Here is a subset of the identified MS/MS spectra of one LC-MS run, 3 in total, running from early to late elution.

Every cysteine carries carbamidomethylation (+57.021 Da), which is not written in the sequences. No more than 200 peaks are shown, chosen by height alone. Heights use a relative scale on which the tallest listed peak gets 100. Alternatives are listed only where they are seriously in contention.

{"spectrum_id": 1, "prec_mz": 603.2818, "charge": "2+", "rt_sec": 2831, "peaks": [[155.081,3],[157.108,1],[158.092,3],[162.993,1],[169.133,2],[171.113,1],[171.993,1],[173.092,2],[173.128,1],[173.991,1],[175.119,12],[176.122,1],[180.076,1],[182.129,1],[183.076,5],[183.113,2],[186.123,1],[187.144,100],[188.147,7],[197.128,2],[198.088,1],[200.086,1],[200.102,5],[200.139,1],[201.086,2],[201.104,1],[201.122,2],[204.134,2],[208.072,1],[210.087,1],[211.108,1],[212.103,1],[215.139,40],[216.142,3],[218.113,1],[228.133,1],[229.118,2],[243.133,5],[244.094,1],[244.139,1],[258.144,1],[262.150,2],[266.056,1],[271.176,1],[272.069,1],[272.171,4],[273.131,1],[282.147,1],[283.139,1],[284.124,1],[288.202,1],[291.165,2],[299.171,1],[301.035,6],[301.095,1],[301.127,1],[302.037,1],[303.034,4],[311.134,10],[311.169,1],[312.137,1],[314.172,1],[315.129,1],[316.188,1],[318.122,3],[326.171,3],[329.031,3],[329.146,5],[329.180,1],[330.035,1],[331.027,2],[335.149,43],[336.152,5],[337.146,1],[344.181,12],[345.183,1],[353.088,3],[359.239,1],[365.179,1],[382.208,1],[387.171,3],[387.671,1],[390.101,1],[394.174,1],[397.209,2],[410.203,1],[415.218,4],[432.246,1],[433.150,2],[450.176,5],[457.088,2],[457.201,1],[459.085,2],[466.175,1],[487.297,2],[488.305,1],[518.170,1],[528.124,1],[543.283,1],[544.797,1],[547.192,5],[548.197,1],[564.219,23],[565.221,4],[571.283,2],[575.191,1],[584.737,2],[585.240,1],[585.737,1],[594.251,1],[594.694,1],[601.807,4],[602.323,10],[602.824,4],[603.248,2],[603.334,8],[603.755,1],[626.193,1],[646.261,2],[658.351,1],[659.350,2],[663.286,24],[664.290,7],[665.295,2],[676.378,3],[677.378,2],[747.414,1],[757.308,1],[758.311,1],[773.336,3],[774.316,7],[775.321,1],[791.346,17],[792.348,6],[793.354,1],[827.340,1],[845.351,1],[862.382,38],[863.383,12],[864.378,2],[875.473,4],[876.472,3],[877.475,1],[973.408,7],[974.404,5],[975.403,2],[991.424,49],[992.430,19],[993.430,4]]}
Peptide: TLEAQVNDCR
Conf.: secure, 99%
Other candidates: n/a
Order taken from the database: T1-L2
Annotation: 157.108 y1-H2O, 158.092 y1-NH3, 173.092 internal EA-CO, 175.119 y1, 176.122 y1 isotope, 183.076 internal EA-H2O, 187.144 a2, 188.147 a2 isotope, 197.128 b2-H2O, 200.102 internal AQ, 200.139 internal QV-CO, 201.086 internal EA, 201.104 internal AQ isotope, 215.139 b2, 216.142 b2 isotope, 228.133 internal QV, 243.133 internal LE, 244.139 internal LE isotope, 299.171 internal AQV, 311.134 internal EAQ-H2O, 312.137 internal EAQ-H2O isotope, 314.172 internal LEA, 316.188 a3, 318.122 y2-NH3, 326.171 b3-H2O, 329.146 internal EAQ, 335.149 y2, 336.152 y2 isotope, 344.181 b3, 345.183 b3 isotope, 387.171 y6-H2O^2, 387.671 y6-H2O^2 isotope, 397.209 b4-H2O, 415.218 b4, 433.150 y3-NH3, 450.176 y3, 457.201 internal QVND, 547.192 y4-NH3, 548.197 y4-NH3 isotope, 564.219 y4, 565.221 y4 isotope, 646.261 y5-NH3, 663.286 y5, 664.290 y5 isotope, 665.295 y5 2nd isotope, 773.336 y6-H2O, 774.316 y6-NH3, 775.321 y6-NH3 isotope, 791.346 y6, 792.348 y6 isotope, 793.354 y6 2nd isotope, 845.351 y7-NH3, 862.382 y7, 863.383 y7 isotope, 973.408 y8-H2O, 974.404 y8-H2O isotope, 975.403 y8-H2O 2nd isotope, 991.424 y8, 992.430 y8 isotope, 993.430 y8 2nd isotope

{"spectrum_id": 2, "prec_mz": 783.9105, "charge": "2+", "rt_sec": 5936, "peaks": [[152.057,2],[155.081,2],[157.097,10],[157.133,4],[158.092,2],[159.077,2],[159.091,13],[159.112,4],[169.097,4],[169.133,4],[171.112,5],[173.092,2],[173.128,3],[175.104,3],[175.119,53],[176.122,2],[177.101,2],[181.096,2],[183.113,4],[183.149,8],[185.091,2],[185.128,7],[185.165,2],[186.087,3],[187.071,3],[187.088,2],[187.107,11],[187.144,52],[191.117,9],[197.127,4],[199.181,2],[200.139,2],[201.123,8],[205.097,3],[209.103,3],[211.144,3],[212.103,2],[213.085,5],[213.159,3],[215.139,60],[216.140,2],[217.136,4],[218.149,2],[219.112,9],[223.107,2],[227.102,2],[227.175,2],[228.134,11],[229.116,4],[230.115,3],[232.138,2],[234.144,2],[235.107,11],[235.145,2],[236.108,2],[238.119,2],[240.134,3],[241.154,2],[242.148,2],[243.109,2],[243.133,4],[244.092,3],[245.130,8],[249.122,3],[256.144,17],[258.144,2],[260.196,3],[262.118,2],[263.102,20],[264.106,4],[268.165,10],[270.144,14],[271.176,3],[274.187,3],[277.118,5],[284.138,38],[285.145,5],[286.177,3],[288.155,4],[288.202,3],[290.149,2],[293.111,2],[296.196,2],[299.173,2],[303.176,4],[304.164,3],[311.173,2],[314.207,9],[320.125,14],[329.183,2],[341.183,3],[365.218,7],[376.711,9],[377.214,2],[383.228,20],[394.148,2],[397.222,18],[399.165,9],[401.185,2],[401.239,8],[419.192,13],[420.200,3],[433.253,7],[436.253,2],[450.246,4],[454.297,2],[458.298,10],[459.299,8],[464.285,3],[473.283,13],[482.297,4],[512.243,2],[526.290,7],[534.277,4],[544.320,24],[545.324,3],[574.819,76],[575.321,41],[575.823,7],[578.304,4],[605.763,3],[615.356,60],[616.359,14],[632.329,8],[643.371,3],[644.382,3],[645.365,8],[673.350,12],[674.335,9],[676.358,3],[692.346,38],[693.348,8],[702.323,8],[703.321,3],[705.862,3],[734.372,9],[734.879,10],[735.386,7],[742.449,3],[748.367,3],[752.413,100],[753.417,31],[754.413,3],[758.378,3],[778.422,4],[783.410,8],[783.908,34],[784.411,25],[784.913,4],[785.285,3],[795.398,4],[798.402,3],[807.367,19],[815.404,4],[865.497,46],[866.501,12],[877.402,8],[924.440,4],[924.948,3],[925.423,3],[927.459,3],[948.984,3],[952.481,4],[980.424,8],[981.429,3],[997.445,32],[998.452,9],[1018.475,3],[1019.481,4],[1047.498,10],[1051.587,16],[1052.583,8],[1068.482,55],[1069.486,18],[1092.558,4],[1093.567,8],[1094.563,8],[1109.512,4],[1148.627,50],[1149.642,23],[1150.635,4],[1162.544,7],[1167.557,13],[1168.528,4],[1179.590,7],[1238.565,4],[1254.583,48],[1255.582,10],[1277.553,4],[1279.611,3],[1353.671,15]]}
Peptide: VGFDPWLHAAGQIR
Conf.: secure, 99%
Other candidates: n/a
Order taken from the database: G11-Q12
Annotation: 157.097 b2, 158.092 y1-NH3, 159.091 imm W, 175.119 y1, 176.122 y1 isotope, 271.176 y2-NH3, 288.202 y2, 299.173 internal GQI, 304.164 b3, 320.125 internal GFD, 376.711 y7^2, 377.214 y7^2 isotope, 397.222 internal PWL, 399.165 internal DPW, 401.185 b4-H2O, 419.192 b4, 433.253 y8^2, 473.283 y4, 526.290 y9^2, 534.277 internal PWLH, 544.320 y5, 545.324 y5 isotope, 574.819 y10^2, 575.321 y10^2 isotope, 575.823 y10^2 2nd isotope, 615.356 y6, 616.359 y6 isotope, 632.329 y11^2, 676.358 internal PWLHAA, 702.323 b6, 703.321 b6 isotope, 705.862 y12^2, 734.372 y13^2, 734.879 y13^2 isotope, 735.386 y13^2 2nd isotope, 752.413 y7, 753.417 y7 isotope, 783.908 precursor^2, 784.411 precursor^2 isotope, 784.913 precursor^2 2nd isotope, 815.404 b7, 865.497 y8, 866.501 y8 isotope, 1051.587 y9, 1052.583 y9 isotope, 1148.627 y10, 1279.611 b12
Probable second peptide in the scan: AFADDGIEEMALER/2 at m/z 783.86, with 219.112 b2, 290.149 b3, 748.367 y6, 877.402 y7, 1162.544 y10

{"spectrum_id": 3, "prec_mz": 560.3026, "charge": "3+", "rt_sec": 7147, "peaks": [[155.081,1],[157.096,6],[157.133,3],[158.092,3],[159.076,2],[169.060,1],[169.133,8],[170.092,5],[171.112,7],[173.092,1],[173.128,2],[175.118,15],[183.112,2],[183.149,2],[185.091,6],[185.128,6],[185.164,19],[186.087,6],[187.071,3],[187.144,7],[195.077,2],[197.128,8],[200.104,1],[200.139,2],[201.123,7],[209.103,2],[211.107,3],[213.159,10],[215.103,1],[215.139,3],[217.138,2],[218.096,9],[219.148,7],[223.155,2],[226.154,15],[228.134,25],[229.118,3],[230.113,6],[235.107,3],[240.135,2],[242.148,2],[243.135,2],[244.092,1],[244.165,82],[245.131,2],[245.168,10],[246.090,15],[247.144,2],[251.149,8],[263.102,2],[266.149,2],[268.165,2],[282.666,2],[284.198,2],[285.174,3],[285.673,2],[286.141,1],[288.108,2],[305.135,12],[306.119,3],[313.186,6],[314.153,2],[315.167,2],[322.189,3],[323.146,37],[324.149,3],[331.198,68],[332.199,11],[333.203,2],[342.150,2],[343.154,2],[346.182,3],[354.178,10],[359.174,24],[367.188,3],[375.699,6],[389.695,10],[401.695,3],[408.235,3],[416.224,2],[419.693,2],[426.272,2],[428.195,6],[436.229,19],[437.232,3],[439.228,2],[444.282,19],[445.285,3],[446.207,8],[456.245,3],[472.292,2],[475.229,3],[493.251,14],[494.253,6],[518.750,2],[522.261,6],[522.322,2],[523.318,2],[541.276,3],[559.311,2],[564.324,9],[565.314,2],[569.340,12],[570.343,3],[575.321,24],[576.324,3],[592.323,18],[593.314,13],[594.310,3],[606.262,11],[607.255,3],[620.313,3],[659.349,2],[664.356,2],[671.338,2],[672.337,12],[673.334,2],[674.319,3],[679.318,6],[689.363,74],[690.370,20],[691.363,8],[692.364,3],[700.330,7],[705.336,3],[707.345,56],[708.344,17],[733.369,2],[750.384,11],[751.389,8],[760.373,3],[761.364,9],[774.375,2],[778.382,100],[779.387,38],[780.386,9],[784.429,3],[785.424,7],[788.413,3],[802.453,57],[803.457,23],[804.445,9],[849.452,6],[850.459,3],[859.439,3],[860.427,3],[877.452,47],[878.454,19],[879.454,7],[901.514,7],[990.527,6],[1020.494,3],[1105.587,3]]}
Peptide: NAHLGVDAVINMLSPK
Conf.: secure, 99%
Other candidates: n/a
Order taken from the database: N1-A2, P15-K16
Annotation: 157.096 y3-H2O^2, 158.092 a2, 159.076 internal DA-CO, 169.060 b2-NH3, 171.112 internal LG, 173.128 internal LS-CO, 183.112 internal LS-H2O, 185.091 internal SP, 185.164 internal VI-CO, 186.087 b2, 187.071 internal DA, 200.139 internal IN-CO, 201.123 internal LS, 209.103 internal AH, 213.159 internal VI, 215.103 internal VD, 217.138 internal ML-CO, 218.096 internal NM-CO, 223.155 internal HL-CO, 226.154 y2-H2O, 228.134 internal IN, 244.165 y2, 245.131 internal ML, 245.168 y2 isotope, 246.090 internal NM, 251.149 internal HL, 284.198 internal AVI, 286.141 internal VDA, 305.135 b3-H2O, 306.119 b3-NH3, 313.186 y3-H2O, 322.189 internal AHL, 323.146 b3, 324.149 b3 isotope, 331.198 y3, 332.199 y3 isotope, 333.203 y3 2nd isotope, 354.178 b7^2, 359.174 internal INM, 389.695 b8^2, 408.235 a4, 426.272 y4-H2O, 436.229 b4, 437.232 b4 isotope, 439.228 b9^2, 444.282 y4, 445.285 y4 isotope, 446.207 internal NMLS, 493.251 b5, 494.253 b5 isotope, 564.324 a6, 575.321 y5, 576.324 y5 isotope, 592.323 b6, 672.337 y6-NH3, 673.334 y6-NH3 isotope, 689.363 y6, 690.370 y6 isotope, 707.345 b7, 708.344 b7 isotope, 750.384 a8, 751.389 a8 isotope, 760.373 b8-H2O, 761.364 b8-NH3, 778.382 b8, 779.387 b8 isotope, 780.386 b8 2nd isotope, 785.424 y7-NH3, 802.453 y7, 803.457 y7 isotope, 849.452 a9, 850.459 a9 isotope, 859.439 b9-H2O, 860.427 b9-NH3, 877.452 b9, 878.454 b9 isotope, 879.454 b9 2nd isotope, 901.514 y8, 990.527 b10

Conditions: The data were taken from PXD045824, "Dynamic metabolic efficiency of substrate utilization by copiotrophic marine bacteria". The study's record names Alteromonas macleodii and Ruegeria pomeroyi DSS-3. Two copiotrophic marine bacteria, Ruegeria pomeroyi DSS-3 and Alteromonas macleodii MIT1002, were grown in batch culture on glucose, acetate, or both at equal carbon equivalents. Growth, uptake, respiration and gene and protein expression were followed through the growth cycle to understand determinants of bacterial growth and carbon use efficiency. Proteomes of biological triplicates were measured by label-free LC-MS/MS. Sample conditions: strain: DSS-3; material: cells; medium: acetate. Digested with trypsin. Instrument: Orbitrap Fusion.